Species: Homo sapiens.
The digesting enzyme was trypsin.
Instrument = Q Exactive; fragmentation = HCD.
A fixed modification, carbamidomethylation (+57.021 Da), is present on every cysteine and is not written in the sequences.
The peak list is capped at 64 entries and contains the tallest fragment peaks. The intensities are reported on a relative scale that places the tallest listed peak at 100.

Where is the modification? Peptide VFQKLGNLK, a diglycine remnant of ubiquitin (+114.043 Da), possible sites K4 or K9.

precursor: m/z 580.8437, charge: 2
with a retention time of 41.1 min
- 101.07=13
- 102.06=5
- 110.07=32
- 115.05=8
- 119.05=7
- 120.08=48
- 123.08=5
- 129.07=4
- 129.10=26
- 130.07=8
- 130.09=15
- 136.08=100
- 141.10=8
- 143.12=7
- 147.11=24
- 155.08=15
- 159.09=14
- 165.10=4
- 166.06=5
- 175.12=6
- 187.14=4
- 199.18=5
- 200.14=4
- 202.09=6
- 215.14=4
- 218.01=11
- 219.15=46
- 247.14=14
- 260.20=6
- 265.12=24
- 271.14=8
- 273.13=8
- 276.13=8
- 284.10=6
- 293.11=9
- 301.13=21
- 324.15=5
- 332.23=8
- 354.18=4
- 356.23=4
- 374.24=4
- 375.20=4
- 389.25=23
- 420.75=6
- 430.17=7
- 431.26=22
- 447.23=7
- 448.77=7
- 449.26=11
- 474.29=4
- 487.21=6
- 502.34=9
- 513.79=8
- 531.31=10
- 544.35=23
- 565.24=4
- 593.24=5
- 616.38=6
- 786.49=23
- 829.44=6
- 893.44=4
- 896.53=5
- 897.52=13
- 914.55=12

For y1 at 147.11, y4 at 431.26 and y5 at 544.35, K4 gives a match and placement on K9 gives none. The site is K4, that is, VFQK(+114.04)LGNLK.

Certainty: near certain, 99%
Peak identities: 101.07: imm(Q), 120.08: imm(F), 129.10: y1-H2O, 130.09: y1-NH3, 147.11: y1, 219.15: a2, 247.14: b2, 260.20: y2, 356.23: y3-H2O, 374.24: y3, 375.20: b3, 431.26: y4, 449.26: y7-NH3++, 531.31: y8++, 544.35: y5, 786.49: y6, 897.52: y7-NH3, 914.55: y7